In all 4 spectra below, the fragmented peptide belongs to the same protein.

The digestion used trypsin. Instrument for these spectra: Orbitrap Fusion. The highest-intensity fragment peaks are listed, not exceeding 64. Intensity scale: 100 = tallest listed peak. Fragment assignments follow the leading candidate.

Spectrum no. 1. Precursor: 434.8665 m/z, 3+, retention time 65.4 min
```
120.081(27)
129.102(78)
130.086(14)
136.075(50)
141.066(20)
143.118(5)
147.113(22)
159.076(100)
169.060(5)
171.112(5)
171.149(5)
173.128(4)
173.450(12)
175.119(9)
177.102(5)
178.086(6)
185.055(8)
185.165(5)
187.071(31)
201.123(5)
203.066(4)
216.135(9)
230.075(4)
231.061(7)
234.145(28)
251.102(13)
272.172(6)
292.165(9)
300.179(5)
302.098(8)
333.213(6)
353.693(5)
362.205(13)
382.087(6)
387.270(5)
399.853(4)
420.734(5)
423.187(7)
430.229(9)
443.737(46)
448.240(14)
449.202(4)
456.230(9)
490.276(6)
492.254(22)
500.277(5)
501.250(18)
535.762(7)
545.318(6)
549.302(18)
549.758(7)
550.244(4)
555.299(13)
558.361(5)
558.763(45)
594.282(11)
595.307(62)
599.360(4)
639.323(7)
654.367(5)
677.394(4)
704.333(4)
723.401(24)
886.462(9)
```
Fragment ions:
120.081	Imm-F
129.102	y1-H2O+
130.086	y1-NH3+
136.075	Imm-Y
147.113	y1+
159.076	a2+
169.060	b2-H2O+
187.071	b2+
203.066	internal DD-CO
216.135	y2-H2O+
231.061	internal DD
234.145	y2+
292.165	internal YK
302.098	b3+
333.213	y3+
353.693	y6-NH3++
362.205	y6++
430.229	y4-H2O+
443.737	y7++
448.240	y4+
449.202	internal FS(fo)VS
501.250	y8++
549.758	y9-H2O++
550.244	y9-NH3++
558.763	y9++
594.282	y10++
595.307	y5+
723.401	y6+
886.462	y7+
Matches:
1. DADDYKFS(fo)VSK 0.90

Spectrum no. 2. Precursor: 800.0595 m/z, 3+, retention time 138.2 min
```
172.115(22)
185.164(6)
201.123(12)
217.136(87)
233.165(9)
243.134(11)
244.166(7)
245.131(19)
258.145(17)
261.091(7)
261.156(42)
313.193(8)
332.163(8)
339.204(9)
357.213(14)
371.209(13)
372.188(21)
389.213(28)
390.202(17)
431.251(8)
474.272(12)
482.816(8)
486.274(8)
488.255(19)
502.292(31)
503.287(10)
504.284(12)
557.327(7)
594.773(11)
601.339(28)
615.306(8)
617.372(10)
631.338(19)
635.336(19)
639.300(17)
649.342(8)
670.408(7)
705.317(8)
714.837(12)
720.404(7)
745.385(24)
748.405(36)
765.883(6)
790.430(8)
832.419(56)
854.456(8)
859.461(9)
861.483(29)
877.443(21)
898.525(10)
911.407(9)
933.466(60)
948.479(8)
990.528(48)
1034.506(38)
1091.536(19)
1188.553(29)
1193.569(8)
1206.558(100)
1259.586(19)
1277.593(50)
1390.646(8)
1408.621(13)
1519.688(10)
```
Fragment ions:
201.123	internal IS
217.136	a2+
243.134	internal LE
245.131	b2+
258.145	internal ISG
261.091	internal EM
261.156	y2+
332.163	b3+
357.213	internal SGLV
372.188	y3-NH3+
389.213	y3+
390.202	internal FLE
502.292	y4+
594.773	y11-H2O++
601.339	b6+
631.338	y5+
639.300	y12++
745.385	y6+
748.405	b7+
832.419	y7+
861.483	b8+
933.466	y8+
990.528	b9+
1034.506	y9+
1091.536	y10+
1188.553	y11-H2O+
1206.558	y11+
1259.586	y12-H2O+
1277.593	y12+
1390.646	y13-H2O+
1408.621	y13+
1519.688	y14-H2O+
Matches:
1. MISGLVFLEMAN(deam)GTTSNEIQNK 0.98

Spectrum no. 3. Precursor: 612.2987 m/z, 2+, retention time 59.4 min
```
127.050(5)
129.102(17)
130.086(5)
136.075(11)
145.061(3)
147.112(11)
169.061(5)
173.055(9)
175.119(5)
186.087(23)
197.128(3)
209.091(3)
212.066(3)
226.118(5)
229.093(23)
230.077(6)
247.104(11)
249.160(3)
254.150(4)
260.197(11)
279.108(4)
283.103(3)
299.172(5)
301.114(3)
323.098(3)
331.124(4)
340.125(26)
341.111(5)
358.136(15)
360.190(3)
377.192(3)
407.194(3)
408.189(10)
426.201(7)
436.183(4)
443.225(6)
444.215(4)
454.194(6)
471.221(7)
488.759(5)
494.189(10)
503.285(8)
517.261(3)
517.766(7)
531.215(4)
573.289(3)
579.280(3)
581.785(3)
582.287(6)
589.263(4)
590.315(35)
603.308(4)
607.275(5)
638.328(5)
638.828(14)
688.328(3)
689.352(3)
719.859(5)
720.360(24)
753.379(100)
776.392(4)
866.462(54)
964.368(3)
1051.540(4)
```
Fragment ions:
129.102	y1-H2O+
130.086	y1-NH3+
136.075	Imm-Y
145.061	a2+
147.112	y1+
173.055	b2+
186.087	internal GQ
212.066	b3-H2O+
230.077	b3+
260.197	y2+
299.172	internal GQI
301.114	internal DGQ
331.124	internal SNE
340.125	b4-H2O+
341.111	b4-NH3+
358.136	b4+
377.192	y6++
443.225	a5+
454.194	b5-NH3+
471.221	b5+
488.759	y8-H2O++
494.189	internal YSNE
503.285	y4+
517.766	y9-NH3++
573.289	y5-NH3+
590.315	y5+
753.379	y6+
866.462	y7+
1051.540	y9+
Matches:
1. GDGQIYSNEIK 0.99

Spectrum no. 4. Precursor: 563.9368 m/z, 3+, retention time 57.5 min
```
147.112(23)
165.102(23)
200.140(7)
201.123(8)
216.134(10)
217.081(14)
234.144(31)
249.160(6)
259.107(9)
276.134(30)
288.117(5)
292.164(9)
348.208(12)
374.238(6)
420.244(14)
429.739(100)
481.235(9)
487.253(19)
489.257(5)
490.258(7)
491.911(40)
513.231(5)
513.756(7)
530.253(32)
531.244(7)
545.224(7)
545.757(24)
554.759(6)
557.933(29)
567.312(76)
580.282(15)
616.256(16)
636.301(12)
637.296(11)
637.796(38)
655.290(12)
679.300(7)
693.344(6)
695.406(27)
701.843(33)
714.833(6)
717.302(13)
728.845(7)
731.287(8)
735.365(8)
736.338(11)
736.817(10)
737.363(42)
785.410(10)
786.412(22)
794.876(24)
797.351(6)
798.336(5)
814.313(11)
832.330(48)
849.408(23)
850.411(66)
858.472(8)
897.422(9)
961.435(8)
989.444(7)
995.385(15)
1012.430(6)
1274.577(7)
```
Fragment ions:
147.112	y1+
200.140	internal AK
216.134	y2-H2O+
217.081	b2+
234.144	y2+
288.117	b3+
292.164	internal YK
348.208	y6++
420.244	y4+
429.739	y7++
487.253	y8++
491.911	y13+++
513.231	b5-H2O+
530.253	y14+++
531.244	b5+
557.933	precursor-H2O+++
567.312	y5+
580.282	y10++
637.796	y11++
679.300	b12++
695.406	y6+
701.843	y12++
717.302	b7+
737.363	y13++
794.876	y14++
814.313	b8-H2O+
832.330	b8+
858.472	y7+
995.385	b9+
1274.577	y11+
Matches:
1. TN(deam)AKDADDYKFSVSK 0.99

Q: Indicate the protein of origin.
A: Cell wall-binding repeat protein (CLOSTASPAR_06705, C0DBP8, [Clostridium] asparagiforme).

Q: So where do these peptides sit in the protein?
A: GDGQIYSNEIK (269-279), MISGLVFLEMANGTTSNEIQNK (294-315), TNAKDADDYKFSVSK (477-491), DADDYKFSVSK (481-491).

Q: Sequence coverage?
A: A total of 48 of 501 residues (10%).